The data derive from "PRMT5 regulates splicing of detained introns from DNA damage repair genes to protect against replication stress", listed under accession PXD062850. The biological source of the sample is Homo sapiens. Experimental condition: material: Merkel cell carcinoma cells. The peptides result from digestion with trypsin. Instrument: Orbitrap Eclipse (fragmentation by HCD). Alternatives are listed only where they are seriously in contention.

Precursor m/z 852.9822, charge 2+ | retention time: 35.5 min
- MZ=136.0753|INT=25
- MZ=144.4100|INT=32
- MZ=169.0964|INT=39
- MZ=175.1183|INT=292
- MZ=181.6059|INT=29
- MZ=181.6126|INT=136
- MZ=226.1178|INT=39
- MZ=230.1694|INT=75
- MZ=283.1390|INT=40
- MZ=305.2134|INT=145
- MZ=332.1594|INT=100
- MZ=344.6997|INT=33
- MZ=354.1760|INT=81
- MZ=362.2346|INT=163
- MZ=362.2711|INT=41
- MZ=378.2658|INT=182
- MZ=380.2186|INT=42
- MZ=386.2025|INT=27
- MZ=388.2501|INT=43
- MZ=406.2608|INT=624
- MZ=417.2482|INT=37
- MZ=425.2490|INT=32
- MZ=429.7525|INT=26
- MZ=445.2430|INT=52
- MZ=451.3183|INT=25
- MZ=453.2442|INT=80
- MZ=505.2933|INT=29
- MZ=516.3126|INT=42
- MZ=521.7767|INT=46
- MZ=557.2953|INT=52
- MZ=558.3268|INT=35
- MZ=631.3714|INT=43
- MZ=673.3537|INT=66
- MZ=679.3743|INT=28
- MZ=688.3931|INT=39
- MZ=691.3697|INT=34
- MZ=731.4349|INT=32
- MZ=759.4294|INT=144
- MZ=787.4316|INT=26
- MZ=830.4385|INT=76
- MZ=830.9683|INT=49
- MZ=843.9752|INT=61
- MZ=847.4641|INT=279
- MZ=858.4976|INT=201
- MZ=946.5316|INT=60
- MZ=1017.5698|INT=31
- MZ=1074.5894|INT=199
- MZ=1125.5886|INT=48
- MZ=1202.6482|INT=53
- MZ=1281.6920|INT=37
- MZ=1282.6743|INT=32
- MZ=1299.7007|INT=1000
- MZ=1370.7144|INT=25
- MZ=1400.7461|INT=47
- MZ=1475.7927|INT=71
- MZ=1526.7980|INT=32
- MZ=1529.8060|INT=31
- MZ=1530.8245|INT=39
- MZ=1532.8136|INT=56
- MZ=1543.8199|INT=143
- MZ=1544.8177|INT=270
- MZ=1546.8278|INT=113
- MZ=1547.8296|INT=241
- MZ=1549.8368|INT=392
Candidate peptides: {"[+304.2071]-TPQGAVPAYLLDR": 0.99}
PTMs: a TMTpro tag on the N-terminus | Calculated monoisotopic mass: 1703.9531 Da | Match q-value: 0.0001 | Order not shown by the fragments: P7-A8, L10-D12
Fragment annotation: 136.0753 = Imm-Y | 169.0964 = internal PA | 175.1183 = y1 | 226.1178 = internal PQ | 283.1390 = internal PQG | 305.2134 = tag ion | 332.1594 = internal PAY | 354.1760 = internal PQGA | 378.2658 = a1 | 386.2025 = y3-NH3 | 406.2608 = b1 | 445.2430 = internal PAYL | 453.2442 = internal PQGAV | 516.3126 = y4 | 558.3268 = internal PAYLL | 631.3714 = b3 | 673.3537 = internal PAYLLD | 679.3743 = y5 | 688.3931 = b4 | 731.4349 = a5 | 759.4294 = b5 | 830.4385 = y7-NH3 | 843.9752 = parent-H2O(2+) | 847.4641 = y7 | 858.4976 = b6 | 946.5316 = y8 | 1017.5698 = y9 | 1074.5894 = y10 | 1202.6482 = y11 | 1281.6920 = y12-H2O | 1282.6743 = y12-NH3 | 1299.7007 = y12